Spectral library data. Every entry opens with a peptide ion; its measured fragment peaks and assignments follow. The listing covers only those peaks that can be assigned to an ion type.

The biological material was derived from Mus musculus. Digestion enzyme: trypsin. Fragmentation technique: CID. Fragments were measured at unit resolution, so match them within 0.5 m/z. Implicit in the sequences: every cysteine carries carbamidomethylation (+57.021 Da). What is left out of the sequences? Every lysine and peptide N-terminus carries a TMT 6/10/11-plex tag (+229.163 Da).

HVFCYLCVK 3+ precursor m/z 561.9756
318.35 (125) = y3++, 376.20 (1000) = y1+, 377.12 (86) = y1+ iso1
387.11 (42) = b4++, 468.99 (329) = b5++, 475.25 (293) = y2+
476.21 (93) = y2+ iso1, 525.15 (399) = b6++, 556.09 (102) = prec-H2O+++
605.44 (539) = b7++, 609.89 (95) = y7++, 635.17 (413) = y3+
636.07 (126) = y3+ iso1, 654.87 (357) = b8++, 773.27 (108) = b4+
911.34 (54) = y5+, 1049.48 (54) = b6+, 1050.49 (35) = b6+ iso1
Confidence in the match: 99%

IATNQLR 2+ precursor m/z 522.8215
158.10 (66) = y1-NH3+, 175.12 (290) = y1+, 315.19 (162) = a1+
343.24 (199) = b1+, 414.32 (151) = b2+, 416.28 (62) = y3+
497.30 (89) = b3-H2O+, 513.87 (1000) = prec-H2O++, 515.24 (173) = b3+
629.32 (92) = b4+, 631.28 (128) = y5+, 702.35 (528) = y6+
757.33 (402) = b5+, 758.24 (107) = b5+ iso1, 870.51 (692) = b6+
Confidence in the match: 99%

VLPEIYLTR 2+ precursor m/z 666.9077
301.17 (201) = a1+, 329.20 (654) = b1+, 372.17 (77) = y3-NH3+
414.20 (94) = a2+, 442.16 (679) = b2+, 539.25 (293) = b3+
657.71 (382) = prec-H2O++, 781.24 (281) = b5+, 891.23 (1000) = y7+
892.23 (176) = y7+ iso1, 944.27 (280) = b6+, 1004.50 (798) = y8+
1057.36 (187) = b7+, 1158.46 (183) = b8+
Confidence in the match: 99%

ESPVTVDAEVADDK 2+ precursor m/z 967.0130
331.24 (139) = a1+, 359.24 (254) = b1+ or y1-NH3+, 376.30 (923) = y1+
377.22 (307) = y1+ iso1, 418.26 (126) = a2+, 446.30 (460) = b2+
491.30 (794) = y2+, 492.32 (344) = y2+ iso1, 606.22 (179) = y3+
614.32 (121) = a4+, 642.27 (318) = b4+, 677.27 (404) = y4+
678.29 (176) = y4+ iso1, 743.24 (247) = b5+, 776.36 (310) = y5+
824.35 (120) = b6-H2O+, 842.36 (316) = b6+, 957.38 (913) = b7+
976.38 (1000) = y7+, 1091.48 (431) = y8+, 1157.41 (239) = b9+
1190.57 (172) = y9+, 1256.52 (124) = b10+, 1291.59 (169) = y10+
1442.61 (360) = b12+, 1487.67 (155) = y12+, 1557.61 (344) = b13+
Confidence in the match: 99%